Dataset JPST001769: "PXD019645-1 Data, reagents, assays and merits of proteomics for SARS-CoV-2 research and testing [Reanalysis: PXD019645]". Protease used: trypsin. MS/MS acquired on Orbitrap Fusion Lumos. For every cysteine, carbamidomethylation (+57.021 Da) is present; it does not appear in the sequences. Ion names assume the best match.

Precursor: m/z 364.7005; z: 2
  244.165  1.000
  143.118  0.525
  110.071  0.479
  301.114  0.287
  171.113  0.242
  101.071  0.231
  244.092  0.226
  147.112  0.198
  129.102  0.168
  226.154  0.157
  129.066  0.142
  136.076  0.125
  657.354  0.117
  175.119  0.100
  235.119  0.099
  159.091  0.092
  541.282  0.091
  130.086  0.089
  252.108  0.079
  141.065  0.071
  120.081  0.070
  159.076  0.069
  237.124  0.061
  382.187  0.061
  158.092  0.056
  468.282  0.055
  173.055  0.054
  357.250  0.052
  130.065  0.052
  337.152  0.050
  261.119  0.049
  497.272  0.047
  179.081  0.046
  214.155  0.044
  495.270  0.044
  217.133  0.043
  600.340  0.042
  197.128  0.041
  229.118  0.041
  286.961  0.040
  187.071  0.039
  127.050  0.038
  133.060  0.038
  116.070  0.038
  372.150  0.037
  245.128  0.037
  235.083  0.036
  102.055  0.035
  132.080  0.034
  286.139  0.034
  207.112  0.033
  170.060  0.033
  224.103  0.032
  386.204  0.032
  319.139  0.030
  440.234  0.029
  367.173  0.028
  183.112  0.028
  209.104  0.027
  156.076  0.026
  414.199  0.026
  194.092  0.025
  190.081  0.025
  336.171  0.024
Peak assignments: 147.112: y1; 357.250: y3; 657.354: y6; 129.066: b2; 244.092: b3; 372.150: b4; 129.102: y1-18; 130.086: y1-17; 468.282: y4-17; 101.071: a2
First choice: AGDQPLK
Certainty: fair, 75%
Alternative assignments: AGDQLPK (speculative, 15%)